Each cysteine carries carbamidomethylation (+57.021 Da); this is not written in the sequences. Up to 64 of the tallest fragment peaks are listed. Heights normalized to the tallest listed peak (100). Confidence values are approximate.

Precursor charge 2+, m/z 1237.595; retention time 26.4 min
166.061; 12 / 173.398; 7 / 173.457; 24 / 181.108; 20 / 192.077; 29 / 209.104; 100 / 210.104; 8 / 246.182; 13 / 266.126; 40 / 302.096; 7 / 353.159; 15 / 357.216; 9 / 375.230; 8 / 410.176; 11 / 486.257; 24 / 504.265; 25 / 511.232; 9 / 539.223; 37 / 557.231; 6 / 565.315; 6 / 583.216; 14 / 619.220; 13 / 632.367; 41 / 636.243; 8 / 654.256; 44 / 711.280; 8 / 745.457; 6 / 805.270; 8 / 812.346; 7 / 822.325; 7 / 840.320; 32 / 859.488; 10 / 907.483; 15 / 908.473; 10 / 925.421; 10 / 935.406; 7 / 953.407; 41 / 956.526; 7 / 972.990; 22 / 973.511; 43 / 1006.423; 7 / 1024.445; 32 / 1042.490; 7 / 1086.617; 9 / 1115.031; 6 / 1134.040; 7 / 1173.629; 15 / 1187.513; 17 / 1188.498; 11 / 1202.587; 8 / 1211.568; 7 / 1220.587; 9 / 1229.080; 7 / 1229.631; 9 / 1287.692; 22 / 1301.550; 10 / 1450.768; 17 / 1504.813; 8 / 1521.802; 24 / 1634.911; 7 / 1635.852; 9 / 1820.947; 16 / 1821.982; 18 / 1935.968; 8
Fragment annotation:
- y2+, 246.182
- y3+, 375.230
- y4+, 504.265
- y5+, 632.367
- y6+, 745.457
- y7+, 859.488
- y9+, 1086.617
- y10+, 1173.629
- y11+, 1287.692
- y12+, 1450.768
- y13+, 1521.802
- y14+, 1634.911
- y16+, 1820.947
- y17+, 1935.968
- b2+, 209.104
- b3+, 266.126
- b4+, 353.159
- b5+, 410.176
- b6+, 539.223
- b7+, 654.256
- b8+, 711.280
- b9+, 840.320
- b10+, 953.407
- b11+, 1024.445
- b12+, 1187.513
- b13+, 1301.550
- b21++, 1115.031
- y3-H2O+, 357.216
- y4-H2O+, 486.257
- y8-NH3+, 956.526
- b7-H2O+, 636.243
- b10-H2O+, 935.406
- b11-H2O+, 1006.423
- a2+, 181.108
- a6+, 511.232
- precursor-NH3++, 1229.080
Peptide: AHGSGEN(deam)GEIAYNSLNNIKEEVK
Match probability: 0.99
Modifications: deamidation on N7; Calculated monoisotopic mass: 2473.1721 Da; Bond coverage: 19 of 22; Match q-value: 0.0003; From protein: DegT/DnrJ/EryC1/StrS aminotransferase family protein (degT, D5RFH1); Taxon: Fusobacterium nucleatum; Precursor neutral mass: 2473.175 Da

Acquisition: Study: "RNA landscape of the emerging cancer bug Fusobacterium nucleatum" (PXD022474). Sample: Fusobacterium nucleatum subsp. nucleatum ATCC 23726. Recorded for this sample: strain: ATCC 23726. Digest: trypsin. Instrument: Orbitrap Fusion, HCD.